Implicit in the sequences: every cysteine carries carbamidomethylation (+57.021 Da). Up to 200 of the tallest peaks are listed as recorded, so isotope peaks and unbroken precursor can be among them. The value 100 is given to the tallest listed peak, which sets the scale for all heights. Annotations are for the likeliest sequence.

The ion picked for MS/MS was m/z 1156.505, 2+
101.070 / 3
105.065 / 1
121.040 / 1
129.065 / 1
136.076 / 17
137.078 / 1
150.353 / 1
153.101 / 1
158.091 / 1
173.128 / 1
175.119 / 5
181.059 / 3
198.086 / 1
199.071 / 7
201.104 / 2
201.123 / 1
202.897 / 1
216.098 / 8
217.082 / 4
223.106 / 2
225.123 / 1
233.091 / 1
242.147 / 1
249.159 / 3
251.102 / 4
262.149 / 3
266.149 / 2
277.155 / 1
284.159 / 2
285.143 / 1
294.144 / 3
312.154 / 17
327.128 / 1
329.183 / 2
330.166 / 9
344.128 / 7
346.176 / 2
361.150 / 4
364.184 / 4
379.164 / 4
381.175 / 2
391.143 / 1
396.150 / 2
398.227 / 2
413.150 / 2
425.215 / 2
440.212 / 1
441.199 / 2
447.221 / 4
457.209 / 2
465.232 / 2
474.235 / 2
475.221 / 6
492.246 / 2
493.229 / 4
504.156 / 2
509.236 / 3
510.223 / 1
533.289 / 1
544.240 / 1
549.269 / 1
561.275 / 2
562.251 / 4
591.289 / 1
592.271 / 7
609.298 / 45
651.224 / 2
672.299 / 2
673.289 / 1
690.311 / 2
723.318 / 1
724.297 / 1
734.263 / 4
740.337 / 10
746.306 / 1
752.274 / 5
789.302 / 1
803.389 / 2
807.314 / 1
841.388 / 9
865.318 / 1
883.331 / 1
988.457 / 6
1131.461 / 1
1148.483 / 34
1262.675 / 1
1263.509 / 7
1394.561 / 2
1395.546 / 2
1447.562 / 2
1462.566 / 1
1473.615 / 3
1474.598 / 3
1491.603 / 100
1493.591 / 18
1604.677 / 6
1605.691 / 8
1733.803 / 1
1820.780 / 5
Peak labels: 175.12 is y1, 262.15 is y2, 425.22 is y3, 609.30 is y5, 740.34 is y6, 841.39 is y7, 988.46 is y8, 1148.48 is y9, 1263.51 is y10, 1394.56 is y11, 1491.60 is y12, 746.31 is y12(2+), 1604.68 is y13, 217.08 is b2, 330.17 is b3, 493.23 is b4, 158.09 is y1-NH3, 591.29 is y5-H2O, 592.27 is y5-NH3, 723.32 is y6-NH3, 1131.46 is y9-NH3, 199.07 is b2-H2O, 312.15 is b3-H2O, 475.22 is b4-H2O, 562.25 is b5-H2O, 690.31 is b6-H2O, 803.39 is b7-H2O, 465.23 is a4, 173.13 is int(SL-CO), 198.09 is int(SQ-H2O), 201.12 is int(SL), 216.10 is int(SQ), 223.11 is int(YS-CO), 233.09 is int(YS-H2O), 249.16 is int(LY-CO), 251.10 is int(YS), 277.16 is int(LY), 329.18 is int(SQL), 344.13 is int(PMD), 346.18 is int(SLY-H2O), 364.18 is int(SLY), 457.21 is int(LPMD), 492.25 is int(LYSQ), 504.16 is int(PMDC), 651.22 is int(PMDCF), 752.27 is int(PMDCFT), 101.07 is imm Q, 136.08 is imm Y, 137.08 is imm Y isotope, 1605.69 is y13 isotope
Matches:
- ESLYSQLPMDCFTMPSYSR, probability 0.99
Elemental formula: C100H150N24O33S3
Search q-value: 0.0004
Observed mass: 2310.995 Da
Stretches of unproven order: E1-S2, S5-Q6, P15-S16

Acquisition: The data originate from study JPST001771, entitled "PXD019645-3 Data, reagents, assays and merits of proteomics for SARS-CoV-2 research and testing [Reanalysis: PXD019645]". The sample: material: cells. enzyme=trypsin. Measured on Orbitrap Fusion Lumos.